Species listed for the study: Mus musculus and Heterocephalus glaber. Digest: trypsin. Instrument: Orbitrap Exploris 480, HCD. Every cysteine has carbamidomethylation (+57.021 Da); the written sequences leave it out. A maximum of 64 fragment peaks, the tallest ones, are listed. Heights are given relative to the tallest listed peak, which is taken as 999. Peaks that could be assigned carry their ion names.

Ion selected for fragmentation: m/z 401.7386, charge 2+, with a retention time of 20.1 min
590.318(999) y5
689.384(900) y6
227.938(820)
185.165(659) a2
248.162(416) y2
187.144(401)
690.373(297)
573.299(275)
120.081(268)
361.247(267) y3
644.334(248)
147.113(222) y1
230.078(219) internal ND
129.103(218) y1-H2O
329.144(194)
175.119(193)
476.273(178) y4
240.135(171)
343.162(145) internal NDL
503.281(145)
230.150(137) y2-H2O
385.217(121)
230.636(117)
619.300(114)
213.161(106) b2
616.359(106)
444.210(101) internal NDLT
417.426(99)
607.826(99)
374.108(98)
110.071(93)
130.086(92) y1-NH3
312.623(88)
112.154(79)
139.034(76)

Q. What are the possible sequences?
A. IVNDLTK - 0.99

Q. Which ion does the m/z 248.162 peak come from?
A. m/z 248.162, ion y2, the last 2 residues (TK), charge 1+.

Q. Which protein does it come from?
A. Albumin (Alb, A0AAX6NVW4, Heterocephalus glaber), residues 272 to 278; the same sequence is also encoded elsewhere (other genes: 1).

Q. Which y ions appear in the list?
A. y1, y2, y3, y4, y5 and y6.

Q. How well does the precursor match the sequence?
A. Expected m/z 401.7371; deviation +3.8 ppm.